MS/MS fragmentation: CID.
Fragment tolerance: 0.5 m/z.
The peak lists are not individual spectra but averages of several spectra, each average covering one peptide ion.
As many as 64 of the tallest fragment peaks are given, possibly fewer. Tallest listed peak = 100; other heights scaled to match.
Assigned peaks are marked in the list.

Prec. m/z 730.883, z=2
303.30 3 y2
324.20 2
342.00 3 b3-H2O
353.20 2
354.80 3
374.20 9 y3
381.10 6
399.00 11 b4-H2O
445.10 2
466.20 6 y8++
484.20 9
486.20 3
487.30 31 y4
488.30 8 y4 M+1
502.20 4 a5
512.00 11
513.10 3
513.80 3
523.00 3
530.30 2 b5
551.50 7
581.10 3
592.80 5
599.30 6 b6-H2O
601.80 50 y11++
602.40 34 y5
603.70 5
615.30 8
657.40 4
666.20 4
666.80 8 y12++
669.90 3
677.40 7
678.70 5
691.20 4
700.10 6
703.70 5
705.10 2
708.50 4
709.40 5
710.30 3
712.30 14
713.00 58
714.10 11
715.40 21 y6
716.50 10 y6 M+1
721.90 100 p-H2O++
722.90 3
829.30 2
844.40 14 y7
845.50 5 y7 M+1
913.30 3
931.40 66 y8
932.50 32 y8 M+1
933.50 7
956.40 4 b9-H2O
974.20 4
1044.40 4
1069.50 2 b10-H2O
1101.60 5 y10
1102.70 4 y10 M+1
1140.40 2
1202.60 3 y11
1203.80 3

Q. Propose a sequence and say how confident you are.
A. EETGISELDIAKR (0.99)

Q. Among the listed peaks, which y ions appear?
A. y2, y3, y4, y5, y6, y7, y8, y10, y11 and y12.

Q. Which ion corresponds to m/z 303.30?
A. Identity of m/z 303.30: y2 - the last 2 residues (KR), charge 1+.

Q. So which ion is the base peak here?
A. m/z 721.90 is p-H2O++: the whole peptide after loss of water.